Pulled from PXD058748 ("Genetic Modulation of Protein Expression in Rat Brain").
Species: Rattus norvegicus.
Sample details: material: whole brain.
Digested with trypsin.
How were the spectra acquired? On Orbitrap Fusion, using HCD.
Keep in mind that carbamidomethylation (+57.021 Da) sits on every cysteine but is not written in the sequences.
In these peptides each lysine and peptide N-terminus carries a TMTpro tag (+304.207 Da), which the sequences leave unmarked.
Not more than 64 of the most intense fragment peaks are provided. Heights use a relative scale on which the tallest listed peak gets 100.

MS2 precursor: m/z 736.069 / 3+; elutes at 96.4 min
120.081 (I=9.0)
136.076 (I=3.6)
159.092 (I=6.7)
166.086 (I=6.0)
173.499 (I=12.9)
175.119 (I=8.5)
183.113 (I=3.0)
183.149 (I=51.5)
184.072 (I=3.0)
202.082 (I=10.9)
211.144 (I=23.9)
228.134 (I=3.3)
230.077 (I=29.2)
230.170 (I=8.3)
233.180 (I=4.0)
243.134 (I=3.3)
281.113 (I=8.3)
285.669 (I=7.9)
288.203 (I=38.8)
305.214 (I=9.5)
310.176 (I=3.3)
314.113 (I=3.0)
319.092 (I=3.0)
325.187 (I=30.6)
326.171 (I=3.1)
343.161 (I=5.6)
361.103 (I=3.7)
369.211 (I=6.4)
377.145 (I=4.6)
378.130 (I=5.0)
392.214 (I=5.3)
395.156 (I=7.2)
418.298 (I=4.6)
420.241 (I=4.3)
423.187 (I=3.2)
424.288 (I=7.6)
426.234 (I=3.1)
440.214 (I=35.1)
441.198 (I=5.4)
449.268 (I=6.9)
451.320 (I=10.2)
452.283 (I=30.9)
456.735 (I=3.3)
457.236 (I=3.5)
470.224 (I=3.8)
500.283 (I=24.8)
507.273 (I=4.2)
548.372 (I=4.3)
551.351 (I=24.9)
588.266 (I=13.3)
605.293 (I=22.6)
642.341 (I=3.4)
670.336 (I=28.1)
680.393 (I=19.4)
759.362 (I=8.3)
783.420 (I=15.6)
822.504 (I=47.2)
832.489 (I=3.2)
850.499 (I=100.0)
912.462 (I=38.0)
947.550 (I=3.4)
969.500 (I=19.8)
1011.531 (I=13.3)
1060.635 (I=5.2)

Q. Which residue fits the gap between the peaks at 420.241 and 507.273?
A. Observed 87.032, residue mass 87.032, matched to serine (S).

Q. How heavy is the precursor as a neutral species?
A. 2205.185 Da, i.e. (m/z − 1.00728) × 3.

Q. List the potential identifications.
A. DSYIEVLLPLGSDPDLR
Certainty: 99%

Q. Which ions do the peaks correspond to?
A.
ion	m/z
y1	175.119
y2	288.203
y4	500.283
y7	759.362
y9	969.500
b1	420.241
b2	507.273
b3	670.336
b4	783.420
b5	912.462
b6	1011.531
y6-NH3++	343.161
a3	642.341
internal-PDL	326.171
internal-DPDL	441.198
internal-PLGSD	470.224
immonium Y	136.076
whole tag	305.214

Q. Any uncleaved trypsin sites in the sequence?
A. Zero missed sites.